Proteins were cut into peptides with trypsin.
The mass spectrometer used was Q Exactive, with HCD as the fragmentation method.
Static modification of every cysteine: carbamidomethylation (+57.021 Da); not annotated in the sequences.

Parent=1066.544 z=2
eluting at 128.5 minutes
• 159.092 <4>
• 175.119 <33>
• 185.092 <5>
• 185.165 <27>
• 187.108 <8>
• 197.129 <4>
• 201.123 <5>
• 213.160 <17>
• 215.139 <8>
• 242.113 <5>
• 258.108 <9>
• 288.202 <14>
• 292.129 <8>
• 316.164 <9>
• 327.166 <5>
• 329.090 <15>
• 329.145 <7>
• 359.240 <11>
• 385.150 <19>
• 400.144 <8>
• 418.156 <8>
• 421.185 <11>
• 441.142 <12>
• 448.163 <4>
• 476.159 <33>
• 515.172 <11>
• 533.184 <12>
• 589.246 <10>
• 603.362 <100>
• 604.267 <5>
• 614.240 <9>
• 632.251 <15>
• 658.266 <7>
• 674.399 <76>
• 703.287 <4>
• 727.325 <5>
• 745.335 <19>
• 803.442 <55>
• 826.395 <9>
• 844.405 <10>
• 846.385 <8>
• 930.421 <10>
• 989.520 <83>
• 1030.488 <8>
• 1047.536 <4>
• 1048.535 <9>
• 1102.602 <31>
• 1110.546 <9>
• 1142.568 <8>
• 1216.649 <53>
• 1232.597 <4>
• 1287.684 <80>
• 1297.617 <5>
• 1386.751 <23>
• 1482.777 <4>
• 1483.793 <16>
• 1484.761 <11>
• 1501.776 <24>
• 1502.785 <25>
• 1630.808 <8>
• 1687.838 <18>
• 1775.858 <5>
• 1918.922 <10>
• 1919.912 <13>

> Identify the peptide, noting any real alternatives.
1. LVSGSGEDVADLWEAPFAIR [0.90]

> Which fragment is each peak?
175.119 y1 +R; 288.202 y2 +I; 359.240 y3 +A; 603.362 y5 +PF; 674.399 y6 +A; 803.442 y7 +E; 989.520 y8 +W; 1102.602 y9 +L; 1775.858 y16; 1919.912 y18 +SG; 213.160 b2 +LV; 745.335 b8; 844.405 b9 +V; 1484.761 y13-H2O; 727.325 b8-H2O; 826.395 b9-H2O; 185.165 a2; 187.108 int(VS); 316.164 int(APF); 159.092 Imm-W

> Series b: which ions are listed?
b2, b8 and b9.